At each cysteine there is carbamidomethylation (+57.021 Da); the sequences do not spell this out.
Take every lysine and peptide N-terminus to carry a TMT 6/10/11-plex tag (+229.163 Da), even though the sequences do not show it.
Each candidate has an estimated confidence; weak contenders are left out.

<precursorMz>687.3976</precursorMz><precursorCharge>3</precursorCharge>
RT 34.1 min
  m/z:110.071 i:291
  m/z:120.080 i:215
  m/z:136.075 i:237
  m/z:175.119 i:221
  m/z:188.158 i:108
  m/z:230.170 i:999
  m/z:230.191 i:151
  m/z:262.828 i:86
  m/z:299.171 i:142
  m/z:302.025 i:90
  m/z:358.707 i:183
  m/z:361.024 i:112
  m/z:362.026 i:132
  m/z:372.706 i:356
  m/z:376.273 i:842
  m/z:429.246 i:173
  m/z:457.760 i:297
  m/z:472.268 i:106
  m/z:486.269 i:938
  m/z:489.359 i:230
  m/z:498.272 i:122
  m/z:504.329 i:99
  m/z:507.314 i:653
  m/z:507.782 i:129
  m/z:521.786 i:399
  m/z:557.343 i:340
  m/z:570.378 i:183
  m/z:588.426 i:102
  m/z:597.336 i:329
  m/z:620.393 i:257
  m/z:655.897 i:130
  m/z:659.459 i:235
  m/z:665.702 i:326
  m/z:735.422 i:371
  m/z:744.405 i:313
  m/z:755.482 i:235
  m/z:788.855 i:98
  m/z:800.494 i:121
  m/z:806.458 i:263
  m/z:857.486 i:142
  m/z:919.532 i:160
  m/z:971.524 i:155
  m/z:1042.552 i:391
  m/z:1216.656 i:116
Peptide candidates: {"HMVFLGGAVLADIMK": "99%"}
Theoretical neutral mass: 2059.1728 Da
Bond coverage: 13 of 14
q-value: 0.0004
From protein: Actin-related protein 2 (ACTR2, P53488)
Taxon: Gallus gallus
Neutral mass: 2059.171 Da
Annotation: 110.071 imm(H), 120.080 imm(F), 230.170 intact tag, 299.171 b3++, 372.706 b4++, 376.273 y1+, 429.246 b5++, 457.760 b6++, 486.269 b7++, 498.272 b2+, 507.314 y2+, 521.786 b8++, 597.336 b3+, 620.393 y3+, 735.422 y4+, 744.405 b4+, 806.458 y5+, 857.486 b5+, 919.532 y6+, 971.524 b7+, 1042.552 b8+

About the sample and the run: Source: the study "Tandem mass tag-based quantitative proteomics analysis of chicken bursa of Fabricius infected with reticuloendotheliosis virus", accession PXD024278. The sample under study is from Gallus gallus. The study examines how reticuloendotheliosis virus infection changes the proteome of the chicken bursa of Fabricius over time. Uninfected control chickens were compared with chickens 7, 14, 21 and 28 days after intraperitoneal infection, three chickens per group, using TMT labelling with all groups pooled in each multiplexed set. Bursa ground in liquid nitrogen, TCA/acetone precipitation, SDS lysis, trypsin digestion, TMT labelling and pooling, high-pH reversed-phase fractionation into 6 fractions; nanoLC (EASY-nLC 1000) Q Exactive Plus DDA. Conditions of this sample: strain: specific-pathogen-free chicken; material: bursa of Fabricius; fraction: 5. Cleaved with trypsin. The peptide ions were fragmented by HCD; the mass spectrometer was Q Exactive Plus.